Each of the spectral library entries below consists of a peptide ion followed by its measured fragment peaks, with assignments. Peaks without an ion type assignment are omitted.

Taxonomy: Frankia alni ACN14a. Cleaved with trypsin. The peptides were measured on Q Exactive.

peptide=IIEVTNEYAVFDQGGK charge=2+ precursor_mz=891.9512
129.102(11%) = y_1-H2O
136.076(6%) = immonium Y
183.113(8%) = VT-H2O internal
199.181(100%) = a_2
201.123(17%) = VT internal
215.139(7%) = IE-CO internal
216.098(7%) = TN internal
227.176(83%) = b_2
229.117(8%) = EV internal
243.134(21%) = IE internal
244.092(7%) = NE internal
261.156(23%) = y_3
312.155(12%) = EVT-H2O internal
330.169(6%) = EVT internal
342.203(10%) = IEV internal
345.140(11%) = TNE internal
356.219(72%) = b_3
371.203(7%) = y_4-H2O
372.188(18%) = y_4-NH3
389.215(34%) = y_4
407.157(5%) = NEY internal
455.286(8%) = b_4
504.242(39%) = y_5
651.310(73%) = y_6
750.380(39%) = y_7
799.421(6%) = b_7
821.417(50%) = y_8
984.479(53%) = y_9
1095.522(6%) = y_10-H2O
1113.526(22%) = y_10
1227.563(30%) = y_11
1328.614(57%) = y_12
1427.688(19%) = y_13
1556.723(21%) = y_14
How sure: high, 99%

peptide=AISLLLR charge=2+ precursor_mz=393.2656
86.097(57%) = immonium L/I
157.134(100%) = a_2
158.093(1%) = y_1-NH3
173.128(8%) = IS-CO internal
175.119(17%) = y_1
185.129(18%) = b_2
199.181(2%) = LL-CO internal
201.123(7%) = IS internal
227.176(2%) = LL internal
254.151(2%) = b_3-H2O
271.176(5%) = y_2-NH3
272.162(2%) = b_3
288.203(5%) = y_2
314.208(6%) = ISL internal
384.261(3%) = prec-H2O^2
401.288(12%) = y_3
514.370(6%) = y_4
583.397(2%) = y_5-H2O
601.404(65%) = y_5
How sure: high, 99%

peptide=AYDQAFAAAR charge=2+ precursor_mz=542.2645
84.045(5%) = immonium Q-NH3
101.071(10%) = immonium Q
112.088(3%) = immonium R-NH3
120.081(7%) = immonium F
136.076(76%) = immonium Y
158.093(4%) = y_1-NH3
175.119(22%) = y_1
200.103(4%) = QA internal
207.113(100%) = a_2
219.113(3%) = AF internal
235.108(26%) = b_2
244.093(17%) = DQ internal
246.157(6%) = y_2
279.097(11%) = YD internal
290.151(3%) = AFA internal
300.167(4%) = y_3-NH3
315.130(8%) = DQA internal
317.193(12%) = y_3
350.134(11%) = b_3
361.190(3%) = AFAA internal
388.230(23%) = y_4
478.193(3%) = b_4
518.272(3%) = y_5-NH3
535.299(47%) = y_5
606.336(47%) = y_6
717.367(13%) = y_7-NH3
734.396(27%) = y_7
832.388(6%) = y_8-NH3
849.423(55%) = y_8
How sure: high, 99%